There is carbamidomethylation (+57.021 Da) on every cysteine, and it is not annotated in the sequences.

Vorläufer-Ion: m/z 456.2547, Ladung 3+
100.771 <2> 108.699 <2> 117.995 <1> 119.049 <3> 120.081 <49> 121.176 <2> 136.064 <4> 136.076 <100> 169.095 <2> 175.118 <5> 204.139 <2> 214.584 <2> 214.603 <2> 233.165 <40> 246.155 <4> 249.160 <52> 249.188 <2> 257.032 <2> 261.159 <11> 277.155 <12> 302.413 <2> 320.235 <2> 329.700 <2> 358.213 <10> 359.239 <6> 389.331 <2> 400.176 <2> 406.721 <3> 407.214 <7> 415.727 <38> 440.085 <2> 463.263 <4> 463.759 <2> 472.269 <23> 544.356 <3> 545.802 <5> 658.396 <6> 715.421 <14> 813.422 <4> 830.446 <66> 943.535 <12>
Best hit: unidentified

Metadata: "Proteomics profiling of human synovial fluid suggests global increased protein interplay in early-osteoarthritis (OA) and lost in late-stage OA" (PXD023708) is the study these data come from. Derived from Homo sapiens. For digestion, trypsin was used. Acquisition details: instrument Q Exactive HF-X, fragmentation HCD.